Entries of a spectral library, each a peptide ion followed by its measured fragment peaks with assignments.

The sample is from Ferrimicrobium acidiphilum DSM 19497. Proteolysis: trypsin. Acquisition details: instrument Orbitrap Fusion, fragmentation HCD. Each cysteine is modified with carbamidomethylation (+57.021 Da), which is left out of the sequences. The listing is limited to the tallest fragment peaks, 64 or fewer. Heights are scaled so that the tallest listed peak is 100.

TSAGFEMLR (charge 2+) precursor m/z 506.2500
101.159   1
101.838   1
111.576   1
116.071   6
120.080   7 [imm F]
127.050   1
129.102   1
131.082   4 [SA-28 internal]
135.249   1
136.076   3
143.081   6
146.033   2
147.113   2
159.077   4 [SA internal]
161.092   31 [a2]
161.961   1
169.133   3
170.093   2
171.076   23 [b2-18]
173.389   20
173.408   5
175.119   11 [y1]
177.102   2 [GF-28 internal]
181.326   1
187.144   4
189.033   1
189.087   23 [b2]
198.088   2
203.345   2
205.097   2 [GF internal]
213.296   1
233.132   9
242.114   12 [b3-18]
261.128   2
271.178   3 [y2-17]
288.202   3 [y2]
335.173   2
348.182   3 [y5(2+)]
409.238   2
419.245   13 [y3]
470.233   2
474.755   9
475.235   4
488.245   4
548.289   25 [y4]
601.334   4
639.303   5
672.372   5
680.395   2
695.358   20 [y5]
703.337   2
744.358   3
752.219   3
752.379   100 [y6]
795.405   3
796.410   4
801.374   2
823.416   97 [y7]
865.475   3
875.449   4
892.438   3 [y8-18]
893.441   3 [y8-18 isotope]
910.449   22 [y8]
Certainty: very high

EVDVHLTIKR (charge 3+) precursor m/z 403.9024
110.071   20 [imm H]
116.139   4
128.917   4
129.103   5
131.788   5
138.091   6
155.118   5
166.061   9
175.119   18 [y1]
183.113   92
187.108   13
200.867   6
201.124   21 [a2]
211.107   13 [b2-18]
223.155   6 [HL-28 internal]
237.136   9 [VH internal]
251.152   11 [HL internal]
303.214   9 [y2]
334.150   8
352.162   27 [DVH internal]
375.242   14 [y6-18(2+)]
384.249   100 [y6(2+)]
397.901   23 [prec-18(3+)]
416.298   14 [y3]
433.783   35 [y7(2+)]
438.774   8
482.289   13 [y8-18(2+)]
491.297   92 [y8(2+)]
517.348   51 [y4]
562.265   11 [b5-18]
630.432   59 [y5]
839.940   6
956.442   7
1008.780   7
1023.672   6
Certainty: very high

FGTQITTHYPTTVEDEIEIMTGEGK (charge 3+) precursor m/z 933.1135
168.833   6
173.391   100
173.409   10
204.134   8 [y2]
390.199   15 [y4]
491.251   19 [y5]
577.285   8
622.288   30 [y6]
656.819   14
665.830   24 [b12-18(2+)]
735.372   36 [y7]
846.908   12
864.416   64 [y8]
874.946   11
901.919   13 [b16-18(2+)]
910.931   13 [b16(2+)]
911.419   13
959.464   8
968.484   12
977.504   31 [y9]
978.486   16
1023.985   10
1032.490   10 [b9-17]
1049.514   23 [b9]
1050.503   13
1089.039   9
1106.546   10 [y10]
1126.532   19
1182.560   10 [y21(2+)]
1183.076   17
1221.571   38 [y11]
1247.613   11 [b11]
1248.618   11 [b11 isotope]
1292.238   9
1298.081   10
1332.598   15 [y12-18]
1350.612   35 [y12]
1352.601   13
1429.682   10
1447.731   10 [b13]
1448.694   10
1449.665   9 [y13]
Certainty: very high